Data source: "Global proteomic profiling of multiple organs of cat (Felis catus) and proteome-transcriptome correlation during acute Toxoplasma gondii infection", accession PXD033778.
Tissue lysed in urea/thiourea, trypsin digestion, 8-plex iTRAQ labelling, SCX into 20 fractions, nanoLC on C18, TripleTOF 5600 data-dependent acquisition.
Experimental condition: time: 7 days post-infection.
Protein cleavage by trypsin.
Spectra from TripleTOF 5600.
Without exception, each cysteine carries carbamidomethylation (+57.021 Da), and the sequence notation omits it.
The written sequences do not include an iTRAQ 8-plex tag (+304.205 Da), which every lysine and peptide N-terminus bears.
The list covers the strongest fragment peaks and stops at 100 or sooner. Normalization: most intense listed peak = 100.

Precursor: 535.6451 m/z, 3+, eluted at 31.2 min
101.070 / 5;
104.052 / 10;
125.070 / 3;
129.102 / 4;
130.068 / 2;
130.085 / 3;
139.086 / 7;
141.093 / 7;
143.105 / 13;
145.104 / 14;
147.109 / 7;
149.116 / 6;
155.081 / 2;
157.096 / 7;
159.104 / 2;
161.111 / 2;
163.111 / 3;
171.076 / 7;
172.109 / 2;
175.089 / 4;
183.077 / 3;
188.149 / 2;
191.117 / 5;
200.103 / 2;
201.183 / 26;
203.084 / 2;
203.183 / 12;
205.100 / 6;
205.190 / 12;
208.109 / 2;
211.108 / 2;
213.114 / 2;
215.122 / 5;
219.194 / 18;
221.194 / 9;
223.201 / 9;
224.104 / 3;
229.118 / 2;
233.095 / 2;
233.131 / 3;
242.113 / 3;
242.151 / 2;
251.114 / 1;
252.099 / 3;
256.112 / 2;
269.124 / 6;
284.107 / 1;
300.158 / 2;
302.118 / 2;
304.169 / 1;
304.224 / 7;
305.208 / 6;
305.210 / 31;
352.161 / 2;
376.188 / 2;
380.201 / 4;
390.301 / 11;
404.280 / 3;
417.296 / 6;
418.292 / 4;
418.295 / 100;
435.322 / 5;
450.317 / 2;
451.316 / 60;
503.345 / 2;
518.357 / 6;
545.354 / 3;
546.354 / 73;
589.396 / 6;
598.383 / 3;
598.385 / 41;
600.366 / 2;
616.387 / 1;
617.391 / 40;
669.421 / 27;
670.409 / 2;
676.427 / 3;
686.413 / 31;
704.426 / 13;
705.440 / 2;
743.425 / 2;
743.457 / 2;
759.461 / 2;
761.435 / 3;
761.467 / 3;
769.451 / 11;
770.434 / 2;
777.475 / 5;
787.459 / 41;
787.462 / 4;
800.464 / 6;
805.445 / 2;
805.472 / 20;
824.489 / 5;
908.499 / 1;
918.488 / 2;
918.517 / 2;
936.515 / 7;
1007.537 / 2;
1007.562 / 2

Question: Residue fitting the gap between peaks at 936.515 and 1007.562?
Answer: Observed 71.047, residue mass 71.037, matched to alanine (A).

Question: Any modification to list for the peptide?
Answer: No, none.

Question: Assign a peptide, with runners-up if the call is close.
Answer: IQASTMAFK
Est. probability: 0.99
Alternative assignments: none in contention

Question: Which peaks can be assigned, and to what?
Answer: Imm-Q (101.070); Imm-M (104.052); int QA-CO (172.109); int MA-CO (175.089); int QA (200.103); int MA (203.084); int TM-CO (205.100); int TM (233.095); whole tag (305.210); a(1) (390.301); b(1) (418.295); y(1) (451.316); a(2) (518.357); b(2) (546.354); a(3) (589.396); y(2) (598.385); b(3)-NH3 (600.366); b(3) (617.391); y(3) (669.421); a(4) (676.427); b(4)-H2O (686.413); b(4) (704.426); a(5) (777.475); b(5)-H2O (787.462); y(4) (800.464); b(5) (805.472); b(6)-H2O (918.488); b(6) (936.515); b(7) (1007.562)

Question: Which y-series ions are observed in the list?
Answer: y1, y2, y3 and y4.

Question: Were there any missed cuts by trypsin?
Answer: None.